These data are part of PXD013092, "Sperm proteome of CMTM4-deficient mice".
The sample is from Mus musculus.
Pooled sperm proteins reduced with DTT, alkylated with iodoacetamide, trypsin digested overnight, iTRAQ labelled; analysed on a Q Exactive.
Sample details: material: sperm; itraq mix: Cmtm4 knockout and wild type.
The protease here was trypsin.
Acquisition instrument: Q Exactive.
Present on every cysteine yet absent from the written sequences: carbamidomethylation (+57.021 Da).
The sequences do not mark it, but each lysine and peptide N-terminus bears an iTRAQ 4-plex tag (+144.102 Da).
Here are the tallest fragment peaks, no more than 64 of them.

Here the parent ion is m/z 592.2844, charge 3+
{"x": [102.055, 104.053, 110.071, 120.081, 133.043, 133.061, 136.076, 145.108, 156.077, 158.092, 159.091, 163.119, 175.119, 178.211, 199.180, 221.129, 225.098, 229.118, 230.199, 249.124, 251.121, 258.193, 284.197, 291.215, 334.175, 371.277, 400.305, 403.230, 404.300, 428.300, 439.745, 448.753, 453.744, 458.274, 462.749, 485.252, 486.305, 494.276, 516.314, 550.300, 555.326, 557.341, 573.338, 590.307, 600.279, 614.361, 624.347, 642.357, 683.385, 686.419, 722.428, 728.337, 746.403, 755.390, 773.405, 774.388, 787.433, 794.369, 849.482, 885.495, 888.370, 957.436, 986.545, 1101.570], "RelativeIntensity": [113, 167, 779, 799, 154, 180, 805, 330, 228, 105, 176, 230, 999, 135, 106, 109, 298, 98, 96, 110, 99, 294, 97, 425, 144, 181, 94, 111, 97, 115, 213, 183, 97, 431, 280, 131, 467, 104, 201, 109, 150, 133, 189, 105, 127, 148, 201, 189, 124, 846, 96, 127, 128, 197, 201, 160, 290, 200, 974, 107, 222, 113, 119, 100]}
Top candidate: IGLEGCLCQDFYR
Confidence: confident
Formula: C74[13C]3H119N20[15N]O23S2 | Theoretical neutral mass: 1773.8300 Da | Precursor error: +0.8 ppm | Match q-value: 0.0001 | Species: Mus musculus
Labelled peaks:
* 102.055 = imm(E)
* 120.081 = imm(F)
* 133.043 = imm(C(cam))
* 136.076 = imm(Y)
* 145.108 = intact tag
* 158.092 = y1-NH3
* 175.119 = y1
* 230.199 = a1
* 258.193 = b1
* 400.305 = a3
* 428.300 = b3
* 485.252 = y3
* 557.341 = b4
* 600.279 = y4
* 614.361 = b5
* 728.337 = y5
* 746.403 = a6
* 774.388 = b6
* 888.370 = y6